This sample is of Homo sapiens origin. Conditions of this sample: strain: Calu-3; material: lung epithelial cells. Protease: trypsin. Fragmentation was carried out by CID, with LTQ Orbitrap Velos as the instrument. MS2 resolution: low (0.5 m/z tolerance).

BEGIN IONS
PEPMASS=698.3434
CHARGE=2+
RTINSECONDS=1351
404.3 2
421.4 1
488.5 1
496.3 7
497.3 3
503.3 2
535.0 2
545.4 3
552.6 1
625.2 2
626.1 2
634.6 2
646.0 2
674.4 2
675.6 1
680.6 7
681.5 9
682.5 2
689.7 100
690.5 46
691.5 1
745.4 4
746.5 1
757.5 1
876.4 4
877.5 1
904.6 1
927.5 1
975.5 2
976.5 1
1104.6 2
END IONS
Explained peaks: 689.7 is parent-H2O++, 745.4 is y6, 876.4 is y7, 545.4 is y4, 634.6 is y10++, 674.4 is y5, 503.3 is b4-NH3, 975.5 is y8, 877.5 is y7 isotope, 976.5 is y8 isotope, 746.5 is y6 isotope, 675.6 is y5 isotope
Matches:
  QYEVMAEQNRK [99%]
Intensity explained: 58%
Bond coverage: 6 of 10
Protein: Keratin, type I cytoskeletal 19 (KRT19, P08727)
Observed mass: 1394.672 Da